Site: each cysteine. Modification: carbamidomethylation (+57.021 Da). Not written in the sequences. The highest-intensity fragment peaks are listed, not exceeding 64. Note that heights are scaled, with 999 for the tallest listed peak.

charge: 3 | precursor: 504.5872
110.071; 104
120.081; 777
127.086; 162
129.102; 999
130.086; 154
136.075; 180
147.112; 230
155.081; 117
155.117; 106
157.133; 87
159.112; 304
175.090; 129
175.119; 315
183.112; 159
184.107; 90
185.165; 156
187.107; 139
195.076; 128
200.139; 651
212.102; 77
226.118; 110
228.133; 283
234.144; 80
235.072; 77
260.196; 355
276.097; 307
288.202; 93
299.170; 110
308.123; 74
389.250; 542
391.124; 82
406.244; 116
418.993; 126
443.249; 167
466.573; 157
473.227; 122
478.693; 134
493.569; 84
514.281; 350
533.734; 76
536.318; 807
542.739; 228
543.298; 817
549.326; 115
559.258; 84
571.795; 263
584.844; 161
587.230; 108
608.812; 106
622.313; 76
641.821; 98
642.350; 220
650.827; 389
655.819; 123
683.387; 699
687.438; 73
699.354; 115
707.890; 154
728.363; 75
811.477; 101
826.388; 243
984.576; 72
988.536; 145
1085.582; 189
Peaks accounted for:
ion	m/z
immonium F	120.081
y1	175.119
a2	184.107
b2-NH3	195.076
b2	212.102
y2	288.202
y3	389.250
y6²⁺	406.244
y12³⁺	466.573
y8²⁺	514.281
y4	536.318
y9²⁺	571.795
internal PGTDTD	587.230
y10²⁺	622.313
y11-H2O²⁺	641.821
y11²⁺	650.827
y5	683.387
y12²⁺	699.354
y6	811.477
Leading candidate: NPGTDTDKFFTIR
Confidence: high
Not ruled out: none close
Theoretical neutral mass: 1510.7416 Da
Intensity explained: 38%
Cleavages seen: 11 of 12
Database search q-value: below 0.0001

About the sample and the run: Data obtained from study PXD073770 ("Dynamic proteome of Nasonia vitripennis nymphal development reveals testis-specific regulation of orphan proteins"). Derived from Nasonia vitripennis. Proteins were cut into peptides with trypsin. These spectra were measured on Q Exactive HF.